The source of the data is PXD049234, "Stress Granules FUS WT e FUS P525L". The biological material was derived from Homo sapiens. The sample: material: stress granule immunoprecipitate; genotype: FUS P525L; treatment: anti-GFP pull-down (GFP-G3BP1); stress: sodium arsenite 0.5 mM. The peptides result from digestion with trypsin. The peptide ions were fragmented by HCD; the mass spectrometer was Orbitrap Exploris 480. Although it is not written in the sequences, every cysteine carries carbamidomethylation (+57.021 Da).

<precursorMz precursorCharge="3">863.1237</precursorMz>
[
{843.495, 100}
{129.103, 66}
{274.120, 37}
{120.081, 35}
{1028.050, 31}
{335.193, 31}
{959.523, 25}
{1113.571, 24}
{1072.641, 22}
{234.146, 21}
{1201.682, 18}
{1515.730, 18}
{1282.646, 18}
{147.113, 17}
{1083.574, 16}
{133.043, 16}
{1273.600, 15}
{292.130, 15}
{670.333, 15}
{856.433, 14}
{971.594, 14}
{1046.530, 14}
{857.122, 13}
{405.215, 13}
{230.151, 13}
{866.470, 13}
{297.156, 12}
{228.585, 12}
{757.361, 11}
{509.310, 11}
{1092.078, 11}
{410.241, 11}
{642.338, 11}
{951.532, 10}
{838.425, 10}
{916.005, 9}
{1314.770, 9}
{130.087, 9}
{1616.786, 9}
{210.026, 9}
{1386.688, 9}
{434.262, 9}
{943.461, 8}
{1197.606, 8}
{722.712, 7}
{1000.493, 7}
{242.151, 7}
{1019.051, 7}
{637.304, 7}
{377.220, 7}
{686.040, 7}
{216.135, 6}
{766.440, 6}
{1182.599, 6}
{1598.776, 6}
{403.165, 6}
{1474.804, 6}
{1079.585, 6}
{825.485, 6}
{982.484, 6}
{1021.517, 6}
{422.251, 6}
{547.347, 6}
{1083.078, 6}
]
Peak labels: y1 +K at 147.113 | y2 +S at 234.146 | y3 +T at 335.193 | y4 +V at 434.262 | y5 +L at 547.347 | y8 +PAQ at 843.495 | y8(2+) at 422.251 | y9 +K at 971.594 | y10 +T at 1072.641 | y11 +E at 1201.682 | y12 +L at 1314.770 | y13 +C at 1474.804 | y16(2+) +SGL at 866.470 | y17(2+) +V at 916.005 | y18(2+) +S at 959.523 | y19(2+) +H at 1028.050 | y20(2+) +Q at 1092.078 | b3 +GSF at 292.130 | b4 +I at 405.215 | b6 +QH at 670.333 | b7 +S at 757.361 | b8 +V at 856.433 | b9 +S at 943.461 | b10 +G at 1000.493 | b11 +L at 1113.571 | b12 +C at 1273.600 | b12(2+) at 637.304 | b13 +L at 1386.688 | b14 +E at 1515.730 | b15 +T at 1616.786 | y1-H2O at 129.103 | y1-NH3 at 130.087 | y2-H2O at 216.135 | y8-H2O at 825.485 | y19-H2O(2+) at 1019.051 | y20-H2O(2+) at 1083.078 | y20-NH3(2+) at 1083.574 | b3-H2O at 274.120 | b8-H2O at 838.425 | b10-H2O at 982.484 | b15-H2O at 1598.776 | a4 at 377.220 | a6 at 642.338 | parent-H2O(3+) at 857.122 | int(TK) at 230.151 | int(IQ) at 242.151 | int(PAQ) at 297.156 | int(CLE) at 403.165 | int(PAQL) at 410.241 | int(PAQLV) at 509.310 | imm(F) at 120.081 | imm(C(cam)) at 133.043
Rank 1: GSFIQHSVSGLCLETKPAQLVTSK
Reliability: 99%
Next best: none found
PTMs: only the fixed ones; Calculated monoisotopic mass: 2586.3476 Da; Precursor error: +0.7 ppm; Matched intensity: 88%; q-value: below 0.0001; Protein: Polypeptide N-acetylgalactosaminyltransferase 16 (GALNT16, Q8N428); Location: 519-542; Measured neutral mass: 2586.349 Da; Stretches of unproven order: G1-F3, P17-Q19